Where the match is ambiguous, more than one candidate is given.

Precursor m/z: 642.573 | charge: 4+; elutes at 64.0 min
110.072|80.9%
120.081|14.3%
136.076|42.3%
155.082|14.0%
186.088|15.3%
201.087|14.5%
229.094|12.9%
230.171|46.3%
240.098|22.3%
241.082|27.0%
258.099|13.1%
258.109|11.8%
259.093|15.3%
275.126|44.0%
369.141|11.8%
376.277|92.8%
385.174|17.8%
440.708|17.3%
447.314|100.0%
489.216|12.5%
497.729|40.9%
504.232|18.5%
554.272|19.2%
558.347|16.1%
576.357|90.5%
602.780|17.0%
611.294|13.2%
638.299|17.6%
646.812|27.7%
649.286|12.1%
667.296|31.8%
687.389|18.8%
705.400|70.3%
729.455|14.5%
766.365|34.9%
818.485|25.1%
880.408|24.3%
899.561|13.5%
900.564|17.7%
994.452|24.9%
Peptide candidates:
1. HHQTYVNNLNAAEEQLEEAK(+229.16)	0.99
Modified residues: a TMT 6/10/11-plex tag on K20
Formula: C107[13C]4H172N31[15N]O38
Calculated mass: 2566.2615 Da
Bond coverage: 14 of 19
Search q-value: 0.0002
Taxon: Drosophila melanogaster
Measured neutral mass: 2566.263 Da
Marked peaks:
376.277 y1
447.314 y2
576.357 y3
705.400 y4
818.485 y5
275.126 b2
504.232 b4
667.296 b5
766.365 b6
880.408 b7
440.708 b7^2
994.452 b8
497.729 b8^2
554.272 b9^2
611.294 b10^2
646.812 b11^2
558.347 y3-18
687.389 y4-18
385.174 b3-18
649.286 b5-18
489.216 b8-17^2
602.780 b10-17^2
638.299 b11-17^2
186.088 int(NA)
201.087 int(AE)
229.094 int(NN)
240.098 int(EQ-18)
241.082 int(EE-18)
258.109 int(EQ)
259.093 int(EE)
110.072 imm H
136.076 imm Y
230.171 intact tag

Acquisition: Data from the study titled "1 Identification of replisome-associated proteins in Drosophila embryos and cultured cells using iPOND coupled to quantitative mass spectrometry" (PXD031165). Species: Drosophila melanogaster. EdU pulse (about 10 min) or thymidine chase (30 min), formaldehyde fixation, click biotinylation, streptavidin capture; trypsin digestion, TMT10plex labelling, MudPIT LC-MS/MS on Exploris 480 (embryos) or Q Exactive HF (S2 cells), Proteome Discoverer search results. Sample details: extract: iPOND streptavidin pull-down of EdU-labelled nascent chromatin; multiplexed conditions: EdU pulse and thymidine chase replicates. The proteins underwent trypsin digestion. The fragments were produced by HCD.